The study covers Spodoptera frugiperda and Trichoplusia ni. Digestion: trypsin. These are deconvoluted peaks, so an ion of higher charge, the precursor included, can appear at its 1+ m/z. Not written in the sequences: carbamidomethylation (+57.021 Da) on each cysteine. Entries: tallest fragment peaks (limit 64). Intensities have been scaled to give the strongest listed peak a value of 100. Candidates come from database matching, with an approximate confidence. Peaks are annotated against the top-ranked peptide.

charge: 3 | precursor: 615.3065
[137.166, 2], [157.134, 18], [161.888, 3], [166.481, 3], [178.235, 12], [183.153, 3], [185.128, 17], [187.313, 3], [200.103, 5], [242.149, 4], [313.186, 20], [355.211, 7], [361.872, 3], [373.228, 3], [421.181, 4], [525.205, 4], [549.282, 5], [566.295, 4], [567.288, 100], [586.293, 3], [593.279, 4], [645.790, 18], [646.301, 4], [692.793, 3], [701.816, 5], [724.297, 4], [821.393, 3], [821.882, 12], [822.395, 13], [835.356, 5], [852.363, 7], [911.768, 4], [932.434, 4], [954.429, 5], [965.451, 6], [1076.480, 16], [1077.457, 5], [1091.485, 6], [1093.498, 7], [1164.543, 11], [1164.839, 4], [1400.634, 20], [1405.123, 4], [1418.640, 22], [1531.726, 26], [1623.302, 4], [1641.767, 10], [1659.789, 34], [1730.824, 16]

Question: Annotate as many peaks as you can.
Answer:
157.134	a2
185.128	b2
200.103	AQ internal
242.149	QL internal
313.186	b3
355.211	y3
421.181	PN(deam)HA internal
567.288	y5
645.790	y13²⁺
821.393	y16-H2O²⁺
821.882	y16-NH3²⁺
954.429	y10
1091.485	y11
1400.634	y14-H2O
1418.640	y14
1531.726	y15
1641.767	y16-H2O
1659.789	y16
1730.824	y17

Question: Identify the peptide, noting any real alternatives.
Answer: LAQLQAQHGGTGDPN(deam)HAK
Probability correct: 0.95

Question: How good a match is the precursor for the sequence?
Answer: That is an error of +0.2 ppm, since the calculated m/z is 615.3064.

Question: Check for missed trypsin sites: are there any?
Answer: No.

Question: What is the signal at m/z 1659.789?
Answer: The ion y16 accounts for m/z 1659.789: the last 16 residues (QLQAQHGGTGDPNHAK), charge 1+.

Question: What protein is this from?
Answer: Programmed cell death protein 5 (LOC113496100, A0A7E5VRV6, Trichoplusia ni), residues 14 to 31.